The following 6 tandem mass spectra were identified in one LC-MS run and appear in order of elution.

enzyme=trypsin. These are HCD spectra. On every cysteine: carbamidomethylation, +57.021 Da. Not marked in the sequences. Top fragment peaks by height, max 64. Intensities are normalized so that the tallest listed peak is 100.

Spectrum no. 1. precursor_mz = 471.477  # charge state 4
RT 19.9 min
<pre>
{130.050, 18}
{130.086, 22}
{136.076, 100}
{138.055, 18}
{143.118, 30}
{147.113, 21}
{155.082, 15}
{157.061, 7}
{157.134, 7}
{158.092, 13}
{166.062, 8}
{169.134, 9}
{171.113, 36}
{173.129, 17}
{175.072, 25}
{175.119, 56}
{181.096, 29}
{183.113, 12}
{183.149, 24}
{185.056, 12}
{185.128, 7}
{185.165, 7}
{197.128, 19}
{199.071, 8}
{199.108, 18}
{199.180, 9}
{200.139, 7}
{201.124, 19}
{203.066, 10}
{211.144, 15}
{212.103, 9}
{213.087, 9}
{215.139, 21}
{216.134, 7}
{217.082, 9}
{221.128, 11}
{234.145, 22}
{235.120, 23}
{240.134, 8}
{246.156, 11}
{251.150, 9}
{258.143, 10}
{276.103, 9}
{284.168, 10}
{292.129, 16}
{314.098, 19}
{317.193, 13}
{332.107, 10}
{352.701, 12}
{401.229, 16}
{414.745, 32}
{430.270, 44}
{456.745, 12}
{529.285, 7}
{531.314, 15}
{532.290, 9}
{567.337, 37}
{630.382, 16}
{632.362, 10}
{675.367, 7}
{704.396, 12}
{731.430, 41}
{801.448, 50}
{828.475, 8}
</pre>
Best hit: DSEIAM(ox)GAYQPHHLAAR
Probability correct: 99%
Labelled peaks:
- 136.076: imm(Y)
- 175.119: y1
- 801.448: y7
- 567.337: y5
- 175.072: a2
- 235.120: int PH
- 314.098: b3-18
- 401.229: y7^2
- 292.129: int YQ
- 158.092: y1-17
- 317.193: y3
- 456.745: y8-17^2
- 352.701: y6^2
- 704.396: y6
- 185.056: b2-18
- 246.156: y2
- 284.168: y5^2
- 203.066: b2
- 332.107: b3
- 251.150: int HL
- 276.103: int AM(ox)G
- 217.082: int SE
- 199.071: int SE-18
- 185.128: int IA
- 157.134: int IA-28

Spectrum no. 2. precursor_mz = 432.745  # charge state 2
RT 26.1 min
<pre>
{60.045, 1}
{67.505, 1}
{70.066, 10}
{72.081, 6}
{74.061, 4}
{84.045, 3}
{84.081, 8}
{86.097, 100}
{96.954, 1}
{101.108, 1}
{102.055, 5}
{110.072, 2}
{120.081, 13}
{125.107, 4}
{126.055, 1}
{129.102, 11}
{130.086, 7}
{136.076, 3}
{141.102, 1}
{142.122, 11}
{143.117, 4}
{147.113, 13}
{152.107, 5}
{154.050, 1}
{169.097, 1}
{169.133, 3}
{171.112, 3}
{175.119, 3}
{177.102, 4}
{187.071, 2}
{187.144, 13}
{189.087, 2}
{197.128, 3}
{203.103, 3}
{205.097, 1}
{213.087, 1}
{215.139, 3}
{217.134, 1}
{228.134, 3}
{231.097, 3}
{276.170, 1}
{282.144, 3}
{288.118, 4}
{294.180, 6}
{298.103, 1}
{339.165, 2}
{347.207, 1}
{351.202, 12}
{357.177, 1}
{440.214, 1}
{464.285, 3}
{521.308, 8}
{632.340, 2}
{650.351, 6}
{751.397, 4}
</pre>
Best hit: LTEGLGFK
Probability correct: 99%
Labelled peaks:
- 86.097: imm(L/I)
- 120.081: imm(F)
- 147.113: y1
- 187.144: a2
- 351.202: y3
- 129.102: y1-18
- 84.081: imm(K-17)
- 521.308: y5
- 130.086: y1-17
- 294.180: y2
- 650.351: y6
- 102.055: imm(E)
- 751.397: y7
- 74.061: imm(T)
- 177.102: int GF-28
- 143.117: int GL-28
- 288.118: int TEG
- 215.139: b2
- 84.045: imm(E-18)
- 197.128: b2-18
- 228.134: int GLG
- 231.097: int TE
- 203.103: int TE-28
- 171.112: int GL
- 464.285: y4
- 632.340: y6-18
- 187.071: int EG
- 213.087: int TE-18
- 205.097: int GF
- 101.108: imm(K)
- 357.177: int EGLG
- 276.170: y2-18

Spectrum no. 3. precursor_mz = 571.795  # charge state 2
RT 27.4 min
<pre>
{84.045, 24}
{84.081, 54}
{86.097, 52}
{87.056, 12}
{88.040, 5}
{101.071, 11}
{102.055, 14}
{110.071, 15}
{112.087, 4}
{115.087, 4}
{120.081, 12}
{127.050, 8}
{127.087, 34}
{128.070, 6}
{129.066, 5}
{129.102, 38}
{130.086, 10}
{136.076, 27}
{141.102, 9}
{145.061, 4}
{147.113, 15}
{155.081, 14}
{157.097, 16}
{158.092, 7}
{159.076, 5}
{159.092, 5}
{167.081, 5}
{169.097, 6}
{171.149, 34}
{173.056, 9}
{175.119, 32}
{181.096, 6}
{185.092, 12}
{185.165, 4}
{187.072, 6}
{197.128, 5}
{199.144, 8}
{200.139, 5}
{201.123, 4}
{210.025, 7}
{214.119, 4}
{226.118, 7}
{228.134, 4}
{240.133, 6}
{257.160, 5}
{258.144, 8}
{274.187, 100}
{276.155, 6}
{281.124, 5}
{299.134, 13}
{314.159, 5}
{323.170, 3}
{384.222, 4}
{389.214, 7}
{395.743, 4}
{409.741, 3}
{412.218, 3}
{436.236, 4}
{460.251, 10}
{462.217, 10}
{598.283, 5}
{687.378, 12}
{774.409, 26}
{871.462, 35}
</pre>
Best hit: GDVPSNLADVR
Probability correct: 99%
Labelled peaks:
- 274.187: y2
- 86.097: imm(L/I)
- 871.462: y8
- 175.119: y1
- 774.409: y7
- 299.134: int PSN
- 687.378: y6
- 87.056: imm(N)
- 460.251: y4
- 173.056: b2
- 389.214: y3
- 158.092: y1-17
- 257.160: y2-17
- 281.124: int PSN-18
- 88.040: imm(D)
- 598.283: int PSNLAD
- 112.087: imm(R-17)
- 436.236: y8^2
- 145.061: a2
- 412.218: int PSNL

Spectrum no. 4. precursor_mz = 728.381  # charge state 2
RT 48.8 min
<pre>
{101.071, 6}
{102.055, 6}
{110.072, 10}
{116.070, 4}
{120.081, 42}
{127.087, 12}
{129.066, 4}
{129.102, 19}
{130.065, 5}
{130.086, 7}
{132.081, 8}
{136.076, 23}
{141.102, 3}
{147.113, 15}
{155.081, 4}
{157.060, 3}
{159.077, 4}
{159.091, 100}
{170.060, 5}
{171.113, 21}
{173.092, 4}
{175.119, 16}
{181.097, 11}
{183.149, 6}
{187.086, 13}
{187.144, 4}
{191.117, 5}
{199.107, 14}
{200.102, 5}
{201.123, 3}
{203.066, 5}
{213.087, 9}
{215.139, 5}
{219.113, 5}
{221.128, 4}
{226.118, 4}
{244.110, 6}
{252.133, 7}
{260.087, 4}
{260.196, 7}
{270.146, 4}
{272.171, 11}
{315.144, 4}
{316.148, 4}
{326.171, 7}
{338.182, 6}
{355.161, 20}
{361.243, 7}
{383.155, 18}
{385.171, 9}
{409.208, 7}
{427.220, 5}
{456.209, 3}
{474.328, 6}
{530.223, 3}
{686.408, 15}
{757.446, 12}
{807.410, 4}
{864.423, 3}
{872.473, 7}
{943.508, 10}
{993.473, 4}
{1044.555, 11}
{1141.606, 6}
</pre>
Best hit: AGWPTADAPDLTLK
Probability correct: 99%
Labelled peaks:
- 159.091: imm(W)
- 355.161: int ADAP
- 129.102: y1-18
- 686.408: y6
- 147.113: y1
- 757.446: y7
- 1044.555: y10
- 943.508: y9
- 385.171: int PTAD
- 130.086: y1-17
- 361.243: y3
- 252.133: int PTA-18
- 326.171: int PDL
- 872.473: y8
- 260.196: y2
- 474.328: y4
- 1141.606: y11
- 101.071: a2
- 427.220: int PDLT
- 129.066: b2
- 270.146: int PTA
- 315.144: b3
- 456.209: int PTADA

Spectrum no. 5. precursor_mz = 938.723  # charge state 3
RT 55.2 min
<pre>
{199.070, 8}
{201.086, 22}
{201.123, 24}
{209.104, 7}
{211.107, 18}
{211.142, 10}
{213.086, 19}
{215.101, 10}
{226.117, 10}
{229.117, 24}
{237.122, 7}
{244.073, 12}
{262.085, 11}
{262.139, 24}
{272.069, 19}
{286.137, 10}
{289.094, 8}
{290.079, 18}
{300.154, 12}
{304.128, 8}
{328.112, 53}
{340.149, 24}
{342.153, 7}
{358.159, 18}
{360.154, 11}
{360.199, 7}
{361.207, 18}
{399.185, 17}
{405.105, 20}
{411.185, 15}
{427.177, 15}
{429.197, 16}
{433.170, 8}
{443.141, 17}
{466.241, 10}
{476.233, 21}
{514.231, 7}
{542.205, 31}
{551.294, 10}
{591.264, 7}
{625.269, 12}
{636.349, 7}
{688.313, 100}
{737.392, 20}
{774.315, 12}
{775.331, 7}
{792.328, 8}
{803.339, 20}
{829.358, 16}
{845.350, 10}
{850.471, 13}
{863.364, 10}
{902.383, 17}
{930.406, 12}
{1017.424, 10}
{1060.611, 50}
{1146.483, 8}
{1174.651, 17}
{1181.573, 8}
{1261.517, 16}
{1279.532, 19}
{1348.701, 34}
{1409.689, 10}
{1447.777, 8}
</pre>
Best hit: EGYTGFHAGPFDVECEDVDPDDVDK via the M+1 peak
Probability correct: 90%
Labelled peaks:
- 688.313: y6
- 328.112: int DPD
- 542.205: int PDDVD
- 262.139: y2
- 476.233: y4
- 803.339: y7
- 405.105: int CED
- 1279.532: b12
- 361.207: y3
- 902.383: b9-18
- 443.141: int DPDD
- 1261.517: b12-18
- 774.315: b7-18
- 360.154: int PFD
- 226.117: int AGP
- 845.350: b8-18
- 863.364: b8
- 433.170: b4-18
- 792.328: b7
- 1146.483: y10
- 591.264: y5
- 342.153: int GFH

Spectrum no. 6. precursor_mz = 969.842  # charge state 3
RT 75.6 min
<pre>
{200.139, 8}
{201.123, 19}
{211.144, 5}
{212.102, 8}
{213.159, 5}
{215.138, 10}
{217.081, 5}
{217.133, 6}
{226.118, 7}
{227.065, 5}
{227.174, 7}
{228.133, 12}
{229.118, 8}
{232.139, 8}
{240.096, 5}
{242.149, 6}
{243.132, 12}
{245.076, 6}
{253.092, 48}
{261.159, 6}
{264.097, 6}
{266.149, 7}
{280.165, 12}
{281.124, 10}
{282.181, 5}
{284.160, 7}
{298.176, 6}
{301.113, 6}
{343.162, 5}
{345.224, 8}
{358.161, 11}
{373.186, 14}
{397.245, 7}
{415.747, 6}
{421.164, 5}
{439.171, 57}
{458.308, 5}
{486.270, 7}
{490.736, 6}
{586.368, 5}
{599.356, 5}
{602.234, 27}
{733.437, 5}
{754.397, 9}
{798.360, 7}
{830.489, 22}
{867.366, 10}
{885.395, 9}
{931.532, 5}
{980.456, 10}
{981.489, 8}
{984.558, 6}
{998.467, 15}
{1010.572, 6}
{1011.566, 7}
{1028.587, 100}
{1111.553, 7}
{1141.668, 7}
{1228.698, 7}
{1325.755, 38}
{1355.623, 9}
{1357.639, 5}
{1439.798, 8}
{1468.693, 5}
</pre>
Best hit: DHWYPVSLIEDLNPSLPTPFQLLGR
Probability correct: 99%
Labelled peaks:
- 1028.587: y9
- 439.171: b3
- 253.092: b2
- 1325.755: y12
- 602.234: b4
- 830.489: y7
- 201.123: int SL
- 998.467: b8
- 373.186: int PFQ
- 228.133: int LN
- 280.165: int PSL-18
- 243.132: int IE
- 358.161: int IED
- 215.138: int IE-28
- 980.456: b8-18
- 1355.623: b11
- 885.395: b7
- 232.139: y2
- 345.224: y3
- 200.139: int LN-28
- 212.102: int NP
- 229.118: int DL
- 1439.798: y13
- 486.270: int PFQL
- 284.160: int PVS
- 227.174: int LI
- 1228.698: y11
- 397.245: int PVSL
- 798.360: b6
- 266.149: int PVS-18
- 1011.566: y9-17
- 1141.668: y10
- 1111.553: b9
- 245.076: int ED
- 242.149: int QL
- 298.176: int PSL
- 1010.572: y9-18
- 415.747: y7^2
- 490.736: b8-18^2
- 931.532: y8
- 733.437: y6
- 599.356: int PFQLL
- 211.144: int LP
- 227.065: int ED-18
- 586.368: y5
- 421.164: b3-18
- 458.308: y4
- 343.162: int DLN
- 217.081: int ED-28